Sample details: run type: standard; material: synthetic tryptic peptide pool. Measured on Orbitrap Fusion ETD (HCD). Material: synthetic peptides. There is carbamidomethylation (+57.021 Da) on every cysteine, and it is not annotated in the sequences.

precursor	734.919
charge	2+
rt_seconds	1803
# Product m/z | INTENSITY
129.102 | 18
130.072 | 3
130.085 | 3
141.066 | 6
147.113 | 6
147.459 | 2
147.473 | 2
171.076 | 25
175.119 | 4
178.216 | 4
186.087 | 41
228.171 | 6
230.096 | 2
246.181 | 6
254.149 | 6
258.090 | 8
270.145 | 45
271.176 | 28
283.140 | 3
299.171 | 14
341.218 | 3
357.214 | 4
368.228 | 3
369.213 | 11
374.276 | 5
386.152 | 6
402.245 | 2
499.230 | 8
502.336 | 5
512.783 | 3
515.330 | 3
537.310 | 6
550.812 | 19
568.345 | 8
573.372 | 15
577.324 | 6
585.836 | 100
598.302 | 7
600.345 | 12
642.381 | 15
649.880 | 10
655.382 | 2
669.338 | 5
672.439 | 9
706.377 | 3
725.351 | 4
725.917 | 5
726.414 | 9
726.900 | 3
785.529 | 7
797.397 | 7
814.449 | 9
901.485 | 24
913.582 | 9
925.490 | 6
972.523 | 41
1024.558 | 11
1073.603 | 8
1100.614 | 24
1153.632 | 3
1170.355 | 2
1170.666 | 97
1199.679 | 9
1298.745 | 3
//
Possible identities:
1) GGALPCQLVAQKVK	0.99
Elemental formula: C64H113N19O18S | Theoretical neutral mass: 1467.8232 Da | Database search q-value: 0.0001
Fragment matches:
y10++ 585.836
y10 1170.666
b3 186.087
a4 271.176
y1-H2O 129.102
y11++ 642.381
y5 573.372
b4 299.171
y6 672.439
y8 913.582
internal PC 258.090
internal LPCQ 499.230
y7 785.529
b8 797.397
internal PCQLV 598.302
y2-H2O 228.171
internal PCQ 386.152
y2 246.181
y1 147.113
y9++ 537.310
y10-NH3++ 577.324
y3 374.276
y4 502.336
parent-H2O++ 725.917
internal PCQLVA 669.338
y10-NH3 1153.632
internal QLV 341.218
y1-NH3 130.085
internal PC-CO 230.096